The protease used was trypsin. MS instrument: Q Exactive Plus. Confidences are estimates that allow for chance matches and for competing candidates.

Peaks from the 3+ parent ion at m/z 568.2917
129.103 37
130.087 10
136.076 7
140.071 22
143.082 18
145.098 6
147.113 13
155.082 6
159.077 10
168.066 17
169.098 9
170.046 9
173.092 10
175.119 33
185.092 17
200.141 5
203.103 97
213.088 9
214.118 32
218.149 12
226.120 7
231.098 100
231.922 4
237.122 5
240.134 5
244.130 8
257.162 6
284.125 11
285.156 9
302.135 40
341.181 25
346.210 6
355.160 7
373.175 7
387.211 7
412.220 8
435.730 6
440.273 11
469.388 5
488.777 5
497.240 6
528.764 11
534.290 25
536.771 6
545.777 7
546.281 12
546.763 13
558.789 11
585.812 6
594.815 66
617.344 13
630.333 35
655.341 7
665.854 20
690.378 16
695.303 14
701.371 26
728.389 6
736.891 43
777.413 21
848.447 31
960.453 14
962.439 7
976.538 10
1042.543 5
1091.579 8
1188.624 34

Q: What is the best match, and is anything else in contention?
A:
1. TEAAAAPDKASGVSTQAK (99%)

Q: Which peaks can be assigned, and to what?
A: 129.103 y1-18; 130.087 y1-17; 143.082 int(AA); 147.113 y1; 159.077 int(AS); 169.098 int(AP); 200.141 y2-18; 203.103 a2; 213.088 b2-18; 214.118 int(AAA); 218.149 y2; 231.098 b2; 240.134 int(AAP); 244.130 int(DK); 284.125 b3-18; 285.156 int(AAAA); 302.135 b3; 341.181 int(PDK); 346.210 y3; 355.160 b4-18; 373.175 b4; 412.220 int(APDK); 488.777 y10(2+); 497.240 b6-18; 534.290 y5; 585.812 y12-18(2+); 594.815 y12(2+); 630.333 y13(2+); 665.854 y14(2+); 690.378 y7; 701.371 y15(2+); 736.891 y16(2+); 777.413 y8; 848.447 y9; 976.538 y10; 1091.579 y11; 1188.624 y12

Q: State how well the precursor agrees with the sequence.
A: Compared with the calculated m/z (568.2917), the error amounts to 0.0 ppm.

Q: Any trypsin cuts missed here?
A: Yes: after K9 (1 in all).

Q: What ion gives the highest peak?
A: The identity of the m/z 231.098 peak is b2: the first 2 residues (TE), charge 1+.

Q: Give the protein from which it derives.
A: Expressed protein (At2g30930, O80858), residues 61 to 78 (shared; other genes: 2).